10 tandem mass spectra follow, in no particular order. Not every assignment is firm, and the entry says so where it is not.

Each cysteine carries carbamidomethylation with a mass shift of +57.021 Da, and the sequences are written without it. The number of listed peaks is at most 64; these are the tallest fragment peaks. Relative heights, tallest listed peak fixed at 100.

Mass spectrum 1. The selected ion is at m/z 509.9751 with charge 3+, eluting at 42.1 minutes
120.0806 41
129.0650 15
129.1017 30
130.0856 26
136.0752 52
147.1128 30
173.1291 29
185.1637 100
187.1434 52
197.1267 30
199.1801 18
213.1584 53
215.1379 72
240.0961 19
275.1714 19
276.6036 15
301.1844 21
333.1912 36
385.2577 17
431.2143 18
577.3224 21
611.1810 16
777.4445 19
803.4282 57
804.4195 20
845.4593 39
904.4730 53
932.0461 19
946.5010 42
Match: unassigned
Measured neutral mass: 1526.903 Da

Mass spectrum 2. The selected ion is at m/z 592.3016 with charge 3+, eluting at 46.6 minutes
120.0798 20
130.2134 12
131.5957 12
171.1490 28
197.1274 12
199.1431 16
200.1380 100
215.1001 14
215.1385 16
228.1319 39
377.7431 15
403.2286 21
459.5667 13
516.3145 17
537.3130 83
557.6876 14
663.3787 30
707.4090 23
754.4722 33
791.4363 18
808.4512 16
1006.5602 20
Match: none found
Measured neutral mass: 1773.883 Da

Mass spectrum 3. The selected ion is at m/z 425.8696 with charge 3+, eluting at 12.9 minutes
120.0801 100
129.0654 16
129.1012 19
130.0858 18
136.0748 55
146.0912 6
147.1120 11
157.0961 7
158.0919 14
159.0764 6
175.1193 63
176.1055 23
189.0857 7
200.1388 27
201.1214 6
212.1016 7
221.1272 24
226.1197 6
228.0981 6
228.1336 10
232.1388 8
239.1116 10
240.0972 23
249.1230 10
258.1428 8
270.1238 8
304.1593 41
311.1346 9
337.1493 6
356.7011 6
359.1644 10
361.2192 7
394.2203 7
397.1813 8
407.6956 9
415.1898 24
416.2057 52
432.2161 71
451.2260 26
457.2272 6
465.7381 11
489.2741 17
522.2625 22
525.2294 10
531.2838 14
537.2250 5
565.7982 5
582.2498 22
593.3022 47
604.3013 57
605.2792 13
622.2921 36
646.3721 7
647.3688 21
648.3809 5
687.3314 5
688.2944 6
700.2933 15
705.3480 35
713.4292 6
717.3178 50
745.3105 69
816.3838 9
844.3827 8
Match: none found
Measured neutral mass: 1274.587 Da

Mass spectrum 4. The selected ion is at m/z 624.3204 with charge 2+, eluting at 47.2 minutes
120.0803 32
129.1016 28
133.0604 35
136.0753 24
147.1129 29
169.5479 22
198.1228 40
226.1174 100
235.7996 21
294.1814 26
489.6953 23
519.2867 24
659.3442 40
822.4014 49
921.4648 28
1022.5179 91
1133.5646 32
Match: no reliable match
Measured neutral mass: 1246.626 Da

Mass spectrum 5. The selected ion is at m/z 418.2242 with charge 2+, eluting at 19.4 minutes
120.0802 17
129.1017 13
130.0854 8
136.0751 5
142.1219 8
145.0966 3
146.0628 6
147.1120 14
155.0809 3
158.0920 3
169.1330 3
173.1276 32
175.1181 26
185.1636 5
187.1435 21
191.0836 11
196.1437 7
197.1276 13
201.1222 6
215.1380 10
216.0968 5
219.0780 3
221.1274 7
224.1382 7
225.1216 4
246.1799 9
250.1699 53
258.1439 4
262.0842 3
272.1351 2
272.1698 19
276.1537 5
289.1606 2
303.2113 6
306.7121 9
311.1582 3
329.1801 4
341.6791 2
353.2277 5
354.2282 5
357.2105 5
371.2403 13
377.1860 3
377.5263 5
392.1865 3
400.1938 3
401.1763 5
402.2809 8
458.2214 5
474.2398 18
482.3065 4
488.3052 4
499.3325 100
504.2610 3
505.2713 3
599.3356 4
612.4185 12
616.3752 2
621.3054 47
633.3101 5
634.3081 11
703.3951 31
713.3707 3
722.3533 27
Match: ITFGQNR 80%
Measured neutral mass: 834.434 Da
Assignments:
175.1181 → y1 +R
289.1606 → y2 +N
474.2398 → y4 +GQ
621.3054 → y5 +F
311.1582 → y5++
722.3533 → y6 +T
215.1380 → b2 +IT
158.0920 → y1-NH3
272.1351 → y2-NH3
400.1938 → y3-NH3
197.1276 → b2-H2O
187.1435 → a2
120.0802 → imm F

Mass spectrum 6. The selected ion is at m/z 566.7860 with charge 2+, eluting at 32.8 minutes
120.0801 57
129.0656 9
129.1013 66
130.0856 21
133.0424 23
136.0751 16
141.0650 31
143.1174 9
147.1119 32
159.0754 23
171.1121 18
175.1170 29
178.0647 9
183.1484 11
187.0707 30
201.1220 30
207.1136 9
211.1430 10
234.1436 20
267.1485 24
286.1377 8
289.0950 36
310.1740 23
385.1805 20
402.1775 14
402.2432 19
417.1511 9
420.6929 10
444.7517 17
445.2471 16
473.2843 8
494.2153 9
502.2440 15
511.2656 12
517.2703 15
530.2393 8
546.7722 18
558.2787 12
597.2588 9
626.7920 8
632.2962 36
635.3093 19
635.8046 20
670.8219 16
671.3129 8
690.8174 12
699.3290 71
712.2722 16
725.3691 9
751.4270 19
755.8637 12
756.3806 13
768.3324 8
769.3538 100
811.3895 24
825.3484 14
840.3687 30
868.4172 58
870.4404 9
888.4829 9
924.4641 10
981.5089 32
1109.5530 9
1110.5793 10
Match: DEHGISFLSK 70%
Measured neutral mass: 1131.557 Da
Assignments:
147.1119 → y1 +K
234.1436 → y2 +S
751.4270 → y7
888.4829 → y8 +H
444.7517 → y8++
129.1013 → y1-H2O
130.0856 → y1-NH3
768.3324 → b7-H2O
558.2787 → p-NH3++
120.0801 → imm F

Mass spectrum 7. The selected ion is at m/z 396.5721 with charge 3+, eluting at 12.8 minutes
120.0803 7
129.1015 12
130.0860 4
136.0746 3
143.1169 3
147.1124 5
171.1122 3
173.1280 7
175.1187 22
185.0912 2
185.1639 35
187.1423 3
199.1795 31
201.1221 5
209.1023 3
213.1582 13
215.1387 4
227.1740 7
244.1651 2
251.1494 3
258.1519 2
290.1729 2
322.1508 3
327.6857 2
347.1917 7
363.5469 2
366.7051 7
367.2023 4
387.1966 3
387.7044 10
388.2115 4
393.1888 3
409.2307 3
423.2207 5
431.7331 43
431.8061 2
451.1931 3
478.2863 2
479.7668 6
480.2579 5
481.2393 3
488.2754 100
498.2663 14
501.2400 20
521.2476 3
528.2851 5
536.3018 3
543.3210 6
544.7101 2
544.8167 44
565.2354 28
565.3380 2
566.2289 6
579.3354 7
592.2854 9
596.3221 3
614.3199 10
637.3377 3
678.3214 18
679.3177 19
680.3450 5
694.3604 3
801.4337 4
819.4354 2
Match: VLIAHRPPER 95%
Modified residues: none; Precursor error: +0.8 ppm; Intensity explained: 58%; Backbone bonds with an ion: 6 of 9; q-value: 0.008; Measured neutral mass: 1186.694 Da
Assignments:
175.1187 → y1 +R
498.2663 → y4 +PPE
327.6857 → y5++ +R
431.7331 → y7++ +AH
488.2754 → y8++ +I
544.8167 → y9++ +L
363.5469 → y9+++
213.1582 → b2 +VL
480.2579 → y4-H2O
481.2393 → y4-NH3
637.3377 → y5-NH3
387.7044 → y6-NH3++
423.2207 → y7-NH3++
479.7668 → y8-NH3++
536.3018 → y9-NH3++
185.1639 → a2
199.1795 → LI-CO internal
209.1023 → AH internal
227.1740 → LI internal
478.2863 → IAHR internal

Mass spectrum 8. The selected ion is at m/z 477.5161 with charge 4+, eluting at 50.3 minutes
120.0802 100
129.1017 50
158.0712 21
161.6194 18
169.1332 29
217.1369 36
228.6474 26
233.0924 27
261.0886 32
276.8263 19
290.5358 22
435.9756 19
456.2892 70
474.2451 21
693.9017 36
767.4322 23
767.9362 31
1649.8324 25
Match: IMEFFGLKKDELPAIR 60%
Measured neutral mass: 1906.035 Da
Assignments:
456.2892 → y4
228.6474 → y4++
693.9017 → y12++
767.4322 → y13++ +F
217.1369 → a2
261.0886 → ME internal
120.0802 → imm F
767.9362 → y13++ isotope

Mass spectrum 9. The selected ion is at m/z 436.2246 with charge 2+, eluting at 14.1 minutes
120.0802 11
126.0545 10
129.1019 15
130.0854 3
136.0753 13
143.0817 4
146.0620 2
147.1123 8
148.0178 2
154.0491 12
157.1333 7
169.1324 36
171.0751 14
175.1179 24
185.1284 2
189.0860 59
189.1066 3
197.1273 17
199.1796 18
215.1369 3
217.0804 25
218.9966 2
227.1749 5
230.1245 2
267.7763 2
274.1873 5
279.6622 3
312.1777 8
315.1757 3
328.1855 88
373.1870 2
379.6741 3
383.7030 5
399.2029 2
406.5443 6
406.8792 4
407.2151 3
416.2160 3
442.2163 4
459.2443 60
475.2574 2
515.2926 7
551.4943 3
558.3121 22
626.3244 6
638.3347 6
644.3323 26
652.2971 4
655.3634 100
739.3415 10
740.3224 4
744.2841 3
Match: SEPVFHR 90%
Modified residues: none; Precursor error: -0.2 ppm; Intensity explained: 67%; Backbone bonds with an ion: 5 of 6; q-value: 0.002; Measured neutral mass: 870.435 Da
Assignments:
175.1179 → y1 +R
312.1777 → y2 +H
459.2443 → y3 +F
558.3121 → y4 +V
279.6622 → y4++
655.3634 → y5 +P
328.1855 → y5++
217.0804 → b2 +SE
442.2163 → y3-NH3
638.3347 → y5-NH3
383.7030 → y6-H2O++
189.0860 → a2
169.1324 → PV-CO internal
197.1273 → PV internal
120.0802 → imm F

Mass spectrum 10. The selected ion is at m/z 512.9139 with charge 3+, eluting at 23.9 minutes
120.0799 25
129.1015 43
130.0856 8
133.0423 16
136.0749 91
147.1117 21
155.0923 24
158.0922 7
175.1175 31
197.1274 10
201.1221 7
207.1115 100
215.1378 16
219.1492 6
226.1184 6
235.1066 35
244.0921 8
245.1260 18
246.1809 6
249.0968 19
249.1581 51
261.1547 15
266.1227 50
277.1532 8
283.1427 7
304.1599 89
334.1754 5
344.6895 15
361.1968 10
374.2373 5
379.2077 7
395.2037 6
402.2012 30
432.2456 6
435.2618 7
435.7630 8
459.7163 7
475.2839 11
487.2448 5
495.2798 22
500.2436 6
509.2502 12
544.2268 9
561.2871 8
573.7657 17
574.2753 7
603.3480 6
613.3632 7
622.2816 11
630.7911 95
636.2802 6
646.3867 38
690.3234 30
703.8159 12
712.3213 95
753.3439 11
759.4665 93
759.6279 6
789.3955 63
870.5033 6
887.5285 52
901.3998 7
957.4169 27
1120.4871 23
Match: IYNEVDDRLDER 99%
Modified residues: none; Precursor error: -1.1 ppm; Intensity explained: 39%; Backbone bonds with an ion: 9 of 11; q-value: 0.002; Measured neutral mass: 1535.720 Da
Assignments:
175.1175 → y1 +R
304.1599 → y2 +E
344.6895 → y5++ +RLD
402.2012 → y6++ +D
459.7163 → y7++ +D
509.2502 → y8++ +V
573.7657 → y9++ +E
630.7911 → y10++ +N
712.3213 → y11++ +Y
277.1532 → b2 +IY
158.0922 → y1-NH3
901.3998 → y7-NH3
500.2436 → y8-H2O++
622.2816 → y10-NH3++
703.8159 → y11-NH3++
249.1581 → a2
136.0749 → imm Y

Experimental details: Sample organism: Caenorhabditis elegans. Conditions of this sample: material: embryos; treatment: heat stress (26 °C); extract: GFP-Trap immunoprecipitation. Proteins were digested with trypsin. Recorded with HCD fragmentation (instrument: Orbitrap Exploris 480).